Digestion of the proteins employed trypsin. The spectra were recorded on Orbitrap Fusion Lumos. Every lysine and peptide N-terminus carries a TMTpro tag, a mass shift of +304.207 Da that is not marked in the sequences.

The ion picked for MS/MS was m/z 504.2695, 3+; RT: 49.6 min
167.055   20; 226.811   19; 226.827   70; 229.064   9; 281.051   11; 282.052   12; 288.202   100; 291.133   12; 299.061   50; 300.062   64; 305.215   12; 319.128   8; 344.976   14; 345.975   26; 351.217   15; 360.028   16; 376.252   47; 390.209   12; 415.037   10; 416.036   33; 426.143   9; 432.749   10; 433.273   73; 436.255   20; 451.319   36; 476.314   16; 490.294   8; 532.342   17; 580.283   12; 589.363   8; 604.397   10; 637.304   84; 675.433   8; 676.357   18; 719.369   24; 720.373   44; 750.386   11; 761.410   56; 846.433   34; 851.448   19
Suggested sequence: QVGGDIGW(kyn)QSR
Confidence: fairly confident
Mods: oxidation to kynurenine on W8
Chemical formula: C58[13C]7H104N18[15N]2O21
Mass error: +0.4 ppm
Explained intensity: 27%
Bonds covered: 7 of 10
Source protein: peptidylprolyl isomerase (ppiD, Q6MRQ5)
Species: Bdellovibrio bacteriovorus
Stretches of unproven order: G4-D5, Q9-R11
Peaks accounted for: y3 +QSR = 390.21; y4 +W(kyn) = 580.28; y5 +G = 637.30; y6 +I = 750.39; b1 +Q = 433.27; b2 +V = 532.34; b3 +G = 589.36; b5 +GD = 761.41; intact tag = 305.22